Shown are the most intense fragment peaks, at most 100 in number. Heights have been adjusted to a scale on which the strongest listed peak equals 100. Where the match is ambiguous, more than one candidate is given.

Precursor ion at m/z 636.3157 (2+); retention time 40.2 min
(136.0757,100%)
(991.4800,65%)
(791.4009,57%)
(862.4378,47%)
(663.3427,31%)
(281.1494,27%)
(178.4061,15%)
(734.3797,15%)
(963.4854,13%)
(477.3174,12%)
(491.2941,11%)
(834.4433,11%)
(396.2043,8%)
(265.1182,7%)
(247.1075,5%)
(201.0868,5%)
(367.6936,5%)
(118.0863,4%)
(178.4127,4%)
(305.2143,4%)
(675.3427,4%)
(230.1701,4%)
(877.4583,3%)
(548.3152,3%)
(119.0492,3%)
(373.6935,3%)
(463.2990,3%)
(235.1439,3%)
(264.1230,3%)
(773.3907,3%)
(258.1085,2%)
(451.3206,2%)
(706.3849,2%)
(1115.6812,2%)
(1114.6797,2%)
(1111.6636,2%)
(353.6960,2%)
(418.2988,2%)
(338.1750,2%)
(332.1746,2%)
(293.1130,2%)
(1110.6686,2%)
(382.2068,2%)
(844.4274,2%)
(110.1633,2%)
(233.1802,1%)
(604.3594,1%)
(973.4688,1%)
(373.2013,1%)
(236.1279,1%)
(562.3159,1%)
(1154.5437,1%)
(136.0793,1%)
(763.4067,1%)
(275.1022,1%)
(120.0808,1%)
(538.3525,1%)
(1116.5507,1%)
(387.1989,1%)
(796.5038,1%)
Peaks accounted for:
m/z 136.0757: immonium Y
m/z 991.4800: b7
m/z 791.4009: b5
m/z 862.4378: b6
m/z 663.3427: b3
m/z 281.1494: y2
m/z 734.3797: b4
m/z 963.4854: a7
m/z 491.2941: b1
m/z 834.4433: a6
m/z 265.1182: internal-EY-CO
m/z 201.0868: internal-AE
m/z 118.0863: y1
m/z 305.2143: cleaved tag
m/z 548.3152: b2
m/z 463.2990: a1
m/z 773.3907: b5-H2O
m/z 258.1085: internal-GAE
m/z 706.3849: a4
m/z 293.1130: internal-EY
m/z 844.4274: b6-H2O
m/z 973.4688: b7-H2O
m/z 1154.5437: b8
m/z 763.4067: a5
m/z 275.1022: internal-EY-H2O
Peptide call: (+304.21)-WGDAGAEYV
Match confidence: 0.99
Not ruled out: none found
Modifications: a TMTpro tag on the N-terminus
Molecular formula: C52[13C]7H83N11[15N]2O18
Error: +1.1 ppm
Explained intensity: 80%
Bond coverage: 8 of 8
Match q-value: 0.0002
Organism: Homo sapiens
Measured neutral mass: 1270.617 Da

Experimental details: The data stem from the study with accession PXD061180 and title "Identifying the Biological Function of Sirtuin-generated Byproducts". Species sampled: Homo sapiens. Conditions of this sample: strain: HCT116; material: cell lysate; extract: soluble fraction after 48-58 °C heat gradient; multiplexed treatments: water control, O-acetyl-ADP-ribose, ADP-ribose, nicotinamide, NAD, AMP (1 mM each). Enzyme used for proteolysis: trypsin. Mass spectrometer: Orbitrap Fusion Lumos. Fragmentation method: HCD.